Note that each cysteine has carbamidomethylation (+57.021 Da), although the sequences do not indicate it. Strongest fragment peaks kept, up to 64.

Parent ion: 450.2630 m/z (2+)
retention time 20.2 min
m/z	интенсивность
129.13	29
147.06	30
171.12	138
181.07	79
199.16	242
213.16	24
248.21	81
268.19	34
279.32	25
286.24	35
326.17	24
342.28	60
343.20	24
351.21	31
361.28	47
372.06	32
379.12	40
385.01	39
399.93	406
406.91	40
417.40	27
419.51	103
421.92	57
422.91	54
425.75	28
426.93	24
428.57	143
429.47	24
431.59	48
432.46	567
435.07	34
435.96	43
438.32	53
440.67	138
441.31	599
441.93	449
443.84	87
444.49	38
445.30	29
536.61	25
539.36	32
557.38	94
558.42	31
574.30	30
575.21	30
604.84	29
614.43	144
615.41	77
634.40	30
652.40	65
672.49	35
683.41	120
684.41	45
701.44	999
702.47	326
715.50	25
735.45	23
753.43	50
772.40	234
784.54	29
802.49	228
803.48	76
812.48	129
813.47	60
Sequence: PTSGPVITK 99%
Modified residues: none
Formula: C40H70N10O13
Monoisotopic mass: 898.5124 Da
Explained intensity: 52%
Bond coverage: 7 of 8
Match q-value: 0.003
Precursor neutral mass: 898.511 Da
Specificity: one end was not made by the enzyme
Annotation: 129.13: y1-H2O+, 147.06: y1+, 171.12: a2+, 181.07: b2-H2O+, 199.16: b2+, 248.21: y2+, 268.19: b3-H2O+, 286.24: b3+, 361.28: y3+, 441.31: precursor-H2O++, 557.38: y5+, 558.42: y5+ isotope, 614.43: y6+, 615.41: y6+ isotope, 634.40: b7-H2O+, 652.40: b7+, 683.41: y7-H2O+, 701.44: y7+, 702.47: y7+ isotope, 735.45: b8-H2O+, 753.43: b8+, 784.54: y8-H2O+, 802.49: y8+, 803.48: y8+ isotope

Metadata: Experimental condition: run type: standard; material: synthetic tryptic peptide pool. The fragmentation method was CID, and the measurements were made on Orbitrap Fusion ETD. The fragment scans are low resolution (about ±0.5 m/z). The peptides are synthetic standards.